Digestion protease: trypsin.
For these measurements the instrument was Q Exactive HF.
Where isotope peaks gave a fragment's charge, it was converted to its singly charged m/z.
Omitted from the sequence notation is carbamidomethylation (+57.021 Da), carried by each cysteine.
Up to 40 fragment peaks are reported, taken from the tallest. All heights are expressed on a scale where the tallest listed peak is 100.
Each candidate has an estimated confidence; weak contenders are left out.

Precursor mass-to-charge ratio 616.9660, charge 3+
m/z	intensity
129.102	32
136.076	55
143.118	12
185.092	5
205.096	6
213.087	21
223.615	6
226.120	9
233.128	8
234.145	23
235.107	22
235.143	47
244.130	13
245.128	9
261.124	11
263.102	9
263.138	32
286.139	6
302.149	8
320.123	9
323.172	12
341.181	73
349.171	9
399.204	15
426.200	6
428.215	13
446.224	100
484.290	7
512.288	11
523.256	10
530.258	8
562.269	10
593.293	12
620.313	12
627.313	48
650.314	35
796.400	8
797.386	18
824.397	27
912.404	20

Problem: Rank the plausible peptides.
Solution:
1. YVYPPFGIDFGFPDKS - confident

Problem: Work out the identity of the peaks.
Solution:
446.224 y4
341.181 internal PDK
136.076 Imm-Y
627.313 internal PPFGID
235.143 a2
650.314 y6
263.138 b2
824.397 b7
234.145 y2
235.107 internal DF-CO
213.087 internal PD
912.404 y8
797.386 y7
399.204 internal PPFG
244.130 internal DK
428.215 y4-H2O
620.313 b5
593.293 y5
512.288 internal PPFGI
261.124 internal YP
523.256 b4
349.171 y3
263.102 internal DF
245.128 b2-H2O
320.123 internal DFG
530.258 internal PFGID
796.400 a7
233.128 internal YP-CO
302.149 internal PFG
426.200 b3
205.096 internal FG
223.615 y4++
286.139 internal GID
185.092 internal PD-CO